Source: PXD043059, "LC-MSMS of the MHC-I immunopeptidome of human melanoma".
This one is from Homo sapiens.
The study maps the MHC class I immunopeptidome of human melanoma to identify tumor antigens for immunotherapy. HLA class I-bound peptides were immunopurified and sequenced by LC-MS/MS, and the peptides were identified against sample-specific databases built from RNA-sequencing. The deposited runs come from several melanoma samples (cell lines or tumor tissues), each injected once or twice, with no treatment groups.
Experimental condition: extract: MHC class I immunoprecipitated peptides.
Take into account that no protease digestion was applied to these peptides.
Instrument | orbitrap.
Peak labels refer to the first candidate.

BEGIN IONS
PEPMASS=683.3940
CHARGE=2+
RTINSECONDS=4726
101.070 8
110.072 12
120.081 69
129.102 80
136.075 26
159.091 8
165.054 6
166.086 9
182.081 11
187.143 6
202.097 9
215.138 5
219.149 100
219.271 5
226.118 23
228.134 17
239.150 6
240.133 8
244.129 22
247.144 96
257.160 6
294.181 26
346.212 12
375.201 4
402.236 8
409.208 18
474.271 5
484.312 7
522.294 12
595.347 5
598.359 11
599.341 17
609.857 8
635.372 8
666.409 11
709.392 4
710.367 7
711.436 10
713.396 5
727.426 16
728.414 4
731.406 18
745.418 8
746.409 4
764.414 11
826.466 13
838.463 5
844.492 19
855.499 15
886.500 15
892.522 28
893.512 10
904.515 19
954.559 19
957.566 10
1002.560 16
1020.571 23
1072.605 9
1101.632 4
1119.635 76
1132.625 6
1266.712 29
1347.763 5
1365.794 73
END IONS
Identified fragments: 166.09 -> y1; 294.18 -> y2; 409.21 -> y3; 522.29 -> y4; 635.37 -> y5; 764.41 -> y6; 892.52 -> y7; 1020.57 -> y8; 1119.64 -> y9; 1266.71 -> y10; 247.14 -> b2; 346.21 -> b3; 474.27 -> b4; 731.41 -> b6; 844.49 -> b7; 957.57 -> b8; 1072.61 -> b9; 746.41 -> y6-H2O; 1002.56 -> y8-H2O; 1101.63 -> y9-H2O; 713.40 -> b6-H2O; 219.15 -> a2; 228.13 -> VQ internal; 244.13 -> DK internal; 257.16 -> QK internal; 375.20 -> FVQ internal; 484.31 -> KEIL internal; 101.07 -> immonium Q; 120.08 -> immonium F
Proposed peptides:
1. VFVQKEILDKF, confident, 99%
Mods: none | Calculated monoisotopic mass: 1364.7704 Da | Explained intensity: 57% | Bonds covered: 10 of 10 | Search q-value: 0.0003